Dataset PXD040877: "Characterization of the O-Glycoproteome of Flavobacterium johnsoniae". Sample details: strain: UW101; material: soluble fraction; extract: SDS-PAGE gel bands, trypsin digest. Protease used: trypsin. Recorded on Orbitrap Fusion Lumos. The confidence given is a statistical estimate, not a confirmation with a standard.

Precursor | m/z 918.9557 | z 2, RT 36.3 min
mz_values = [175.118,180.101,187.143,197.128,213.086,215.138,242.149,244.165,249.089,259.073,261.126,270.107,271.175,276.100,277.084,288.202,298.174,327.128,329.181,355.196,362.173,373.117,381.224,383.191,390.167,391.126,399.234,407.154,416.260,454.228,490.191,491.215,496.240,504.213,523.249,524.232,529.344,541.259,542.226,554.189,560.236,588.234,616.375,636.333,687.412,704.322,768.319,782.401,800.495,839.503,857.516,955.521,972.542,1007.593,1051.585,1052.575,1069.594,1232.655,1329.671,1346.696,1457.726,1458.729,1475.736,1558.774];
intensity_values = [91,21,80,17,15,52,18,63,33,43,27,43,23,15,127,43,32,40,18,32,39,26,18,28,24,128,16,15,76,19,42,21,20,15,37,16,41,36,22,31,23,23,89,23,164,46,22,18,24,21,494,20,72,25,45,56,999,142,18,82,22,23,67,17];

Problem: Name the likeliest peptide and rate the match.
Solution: TLM[Oxidation]ENYPDGIASIQIR
Certainty: high, 99%

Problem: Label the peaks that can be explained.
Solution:
y1	175.118
y2	288.202
y3	416.260
y4	529.344
y5	616.375
y6	687.412
y7	800.495
y8	857.516
y9	972.542
y10	1069.594
y11	1232.655
y12	1346.696
y13	1475.736
b2	215.138
b3	362.173
b4	491.215
b6	768.319
y2-NH3	271.175
y3-NH3	399.234
y8-H2O	839.503
y9-NH3	955.521
y10-H2O	1051.585
y10-NH3	1052.575
y12-NH3	1329.671
y13-H2O	1457.726
y14-CH4SO	1558.774
b2-H2O	197.128
b3-CH4SO	298.174
b5-CH4SO	541.259
b5-NH3	588.234
b6-CH4SO	704.322
a2	187.143
internal PD	213.086
internal IQ	242.149
internal M[Oxidation]E-CO	249.089
internal M[Oxidation]E-H2O	259.073
internal LM[Oxidation]	261.126
internal PDG	270.107
internal M[Oxidation]E	277.084
internal SIQ	329.181
internal M[Oxidation]EN-H2O	373.117
internal PDGI	383.191
internal LM[Oxidation]E	390.167
internal M[Oxidation]EN	391.126
internal ENY	407.154
internal PDGIA	454.228
internal NYPD	490.191
internal LM[Oxidation]EN	504.213
internal M[Oxidation]ENY	554.189
y13-H2O 13C	1458.729

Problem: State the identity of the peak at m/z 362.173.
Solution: The signal at m/z 362.173 corresponds to b3, namely the first 3 residues (TLM), charge 1+.